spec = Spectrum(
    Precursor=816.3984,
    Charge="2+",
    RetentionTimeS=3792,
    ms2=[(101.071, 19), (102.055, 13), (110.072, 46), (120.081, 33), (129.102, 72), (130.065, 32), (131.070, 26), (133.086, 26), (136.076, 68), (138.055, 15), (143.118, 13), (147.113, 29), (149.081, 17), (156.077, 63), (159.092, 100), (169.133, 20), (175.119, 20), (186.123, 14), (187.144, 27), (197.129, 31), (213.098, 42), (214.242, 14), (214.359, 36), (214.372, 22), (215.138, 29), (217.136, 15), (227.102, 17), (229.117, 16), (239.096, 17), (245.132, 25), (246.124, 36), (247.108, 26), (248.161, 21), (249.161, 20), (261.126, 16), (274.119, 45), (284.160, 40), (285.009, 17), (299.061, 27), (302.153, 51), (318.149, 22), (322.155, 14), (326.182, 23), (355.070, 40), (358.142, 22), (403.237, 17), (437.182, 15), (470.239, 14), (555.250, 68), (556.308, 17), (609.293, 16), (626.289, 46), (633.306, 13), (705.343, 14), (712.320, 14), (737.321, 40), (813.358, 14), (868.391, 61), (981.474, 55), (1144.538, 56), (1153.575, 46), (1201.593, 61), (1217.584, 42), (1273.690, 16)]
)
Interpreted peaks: y1 +H (156.077) | y2 +G (213.098) | y3 +L (326.182) | y6 +GGD (555.250) | y7 +A (626.289) | y9 +NQ (868.391) | y10 +L (981.474) | y11 +Y (1144.538) | b2 +LT (215.138) | y8-17 (737.321) | b2-18 (197.129) | b3-18 (284.160) | b4-18 (470.239) | b5-18 (633.306) | a2 (187.144) | int DL (229.117) | int SW-28 (246.124) | int SW (274.119) | int SWY (437.182) | imm Q (101.071) | imm H (110.072) | imm Y (136.076) | imm W (159.092)
Best hit: LTSWYLNQAGGDLGH (confidence 0.99)
Theoretical neutral mass: 1630.7740 Da
Intensity explained: 49%
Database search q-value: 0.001
Source protein: Forkhead box protein C1 (FOXC1, Q12948)
Protein's organism: Homo sapiens
Order not fixed by the main ion series: L1-T2, S3-W4, N7-Q8, G10-D12

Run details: The sample is from Homo sapiens. Protein digestion was performed with trypsin. MS instrument: Q Exactive HF | fragmentation: HCD.